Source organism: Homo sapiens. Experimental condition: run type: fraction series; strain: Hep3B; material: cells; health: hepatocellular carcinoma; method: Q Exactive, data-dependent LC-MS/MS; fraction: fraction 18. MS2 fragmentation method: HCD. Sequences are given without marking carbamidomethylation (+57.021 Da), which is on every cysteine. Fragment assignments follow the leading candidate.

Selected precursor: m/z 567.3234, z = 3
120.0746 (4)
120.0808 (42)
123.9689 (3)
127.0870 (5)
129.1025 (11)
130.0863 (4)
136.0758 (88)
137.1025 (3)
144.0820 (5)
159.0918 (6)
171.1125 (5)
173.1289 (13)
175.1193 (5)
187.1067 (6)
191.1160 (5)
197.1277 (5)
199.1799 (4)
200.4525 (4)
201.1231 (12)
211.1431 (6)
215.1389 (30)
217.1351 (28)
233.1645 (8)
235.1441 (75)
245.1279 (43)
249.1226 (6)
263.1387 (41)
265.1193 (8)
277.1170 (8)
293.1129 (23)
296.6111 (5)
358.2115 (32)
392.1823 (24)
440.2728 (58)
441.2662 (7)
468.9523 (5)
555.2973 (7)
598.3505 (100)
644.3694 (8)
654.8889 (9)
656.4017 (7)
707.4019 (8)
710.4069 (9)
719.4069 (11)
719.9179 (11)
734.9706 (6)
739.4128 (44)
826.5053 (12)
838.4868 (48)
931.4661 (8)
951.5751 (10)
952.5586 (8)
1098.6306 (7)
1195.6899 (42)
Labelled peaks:
ion	m/z
y3	440.27
y4	555.30
y6	739.41
y7	838.49
y8	951.58
y9	1098.63
y10	1195.69
y10++	598.35
y11++	654.89
y12++	719.41
b2	263.14
b3	392.18
y1-H2O	129.10
y1-NH3	130.09
y12-H2O++	710.41
b2-H2O	245.13
a2	235.14
internal VA	171.11
internal LP	211.14
internal YE-CO	265.12
internal YE	293.11
internal LPF	358.21
Imm-F	120.08
Imm-Y	136.08
Suggested sequence: VYELPFLVALDHRK
How sure: confident
Mods: none | Formula: C81H126N20O20 | Monoisotopic mass: 1698.9457 Da | Mass error: +1.6 ppm | Bond coverage: 9 of 13 | Species: Homo sapiens | Observed mass: 1698.948 Da